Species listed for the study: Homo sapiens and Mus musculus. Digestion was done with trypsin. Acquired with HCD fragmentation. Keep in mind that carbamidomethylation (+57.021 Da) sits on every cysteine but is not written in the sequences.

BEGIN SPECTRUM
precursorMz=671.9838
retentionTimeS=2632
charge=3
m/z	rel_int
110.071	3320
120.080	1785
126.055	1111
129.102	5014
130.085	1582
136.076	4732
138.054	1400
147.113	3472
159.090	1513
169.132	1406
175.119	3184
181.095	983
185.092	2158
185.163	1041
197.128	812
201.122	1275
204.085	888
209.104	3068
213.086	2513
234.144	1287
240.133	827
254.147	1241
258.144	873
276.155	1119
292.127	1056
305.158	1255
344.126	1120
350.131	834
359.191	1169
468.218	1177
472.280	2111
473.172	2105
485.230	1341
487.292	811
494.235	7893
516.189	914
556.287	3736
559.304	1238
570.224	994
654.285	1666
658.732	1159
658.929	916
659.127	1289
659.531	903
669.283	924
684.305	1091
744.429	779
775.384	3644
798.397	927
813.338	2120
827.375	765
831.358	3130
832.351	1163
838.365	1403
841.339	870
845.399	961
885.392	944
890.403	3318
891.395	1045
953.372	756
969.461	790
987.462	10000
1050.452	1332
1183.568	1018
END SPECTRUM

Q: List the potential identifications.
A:
  ASLSPMDEPVPDSESPVEK [very strong, 99%]

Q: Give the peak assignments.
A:
* 129.102 = y1-H2O+
* 130.085 = y1-NH3+
* 147.113 = y1+
* 169.132 = int(PV-CO)
* 185.092 = int(SP)
* 197.128 = int(PV)
* 201.122 = int(SL)
* 213.086 = int(PD)
* 254.147 = b3-H2O+
* 258.144 = y2-H2O+
* 276.155 = y2+
* 344.126 = int(PMD)
* 359.191 = b4+
* 472.280 = y4+
* 473.172 = int(PMDE)
* 485.230 = y9-H2O++
* 494.235 = y9++
* 516.189 = int(PDSES)
* 559.304 = y5+
* 570.224 = int(PMDEP)
* 684.305 = b7-H2O+
* 775.384 = y7+
* 813.338 = b8-H2O+
* 831.358 = b8+
* 890.403 = y8+
* 969.461 = y9-H2O+
* 987.462 = y9+
* 1183.568 = y11+

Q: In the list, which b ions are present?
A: b4 and b8.

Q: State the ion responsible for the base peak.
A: The annotation at m/z 987.462 is y9+, which stands for the last 9 residues (PDSESPVEK), charge 1+.

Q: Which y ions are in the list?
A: y1, y2, y4, y5, y7, y8, y9 and y11.